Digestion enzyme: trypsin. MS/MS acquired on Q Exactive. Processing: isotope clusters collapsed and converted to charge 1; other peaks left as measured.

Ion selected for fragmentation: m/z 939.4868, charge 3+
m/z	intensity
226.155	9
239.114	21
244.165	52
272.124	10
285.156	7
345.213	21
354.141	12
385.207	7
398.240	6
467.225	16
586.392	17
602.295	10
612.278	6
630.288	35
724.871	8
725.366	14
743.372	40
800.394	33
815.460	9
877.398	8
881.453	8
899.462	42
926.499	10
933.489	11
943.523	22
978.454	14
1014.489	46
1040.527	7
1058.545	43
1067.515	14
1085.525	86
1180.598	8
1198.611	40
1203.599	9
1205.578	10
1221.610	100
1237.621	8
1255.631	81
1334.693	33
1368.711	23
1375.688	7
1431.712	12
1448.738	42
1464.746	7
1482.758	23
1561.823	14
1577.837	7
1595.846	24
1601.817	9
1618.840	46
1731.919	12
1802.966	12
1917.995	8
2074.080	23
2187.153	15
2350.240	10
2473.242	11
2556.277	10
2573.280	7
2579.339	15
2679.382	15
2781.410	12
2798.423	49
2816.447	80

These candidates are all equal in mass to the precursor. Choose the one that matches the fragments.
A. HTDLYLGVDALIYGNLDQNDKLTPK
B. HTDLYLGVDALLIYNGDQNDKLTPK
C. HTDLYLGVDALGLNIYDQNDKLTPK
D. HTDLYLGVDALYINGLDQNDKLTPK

C
Matches (b and y ions) = 25 for A, 25 for B, 34 for C and 25 for D.

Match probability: 99%
Interpreted peaks:
y2-18	226.155
b2	239.114
y2	244.165
internal-GVD	272.124
internal-GLN	285.156
y3	345.213
b3	354.141
internal-LGVD	385.207
internal-LGLN	398.240
b4	467.225
y5	586.392
a5	602.295
b5-18	612.278
b5	630.288
y12^2	724.871
b6-18	725.366
b6	743.372
b7	800.394
y7	815.460
b8-18	881.453
b8	899.462
y8-17	926.499
precursor-18^3	933.489
y8	943.523
b9	1014.489
y9-18	1040.527
y9	1058.545
b10-18	1067.515
b10	1085.525
b11-18	1180.598
b11	1198.611
y10-18	1203.599
y10	1221.610
b12-18	1237.621
b12	1255.631
y11	1334.693
b13	1368.711
y12-17	1431.712
y12	1448.738
b14-18	1464.746
b14	1482.758
y13	1561.823
b15-18	1577.837
b15	1595.846
y14-17	1601.817
y14	1618.840
y15	1731.919
y16	1802.966
y17	1917.995
y19	2074.080
y20	2187.153
y21	2350.240
b23-17	2556.277
b23	2573.280
y24	2679.382
precursor	2816.447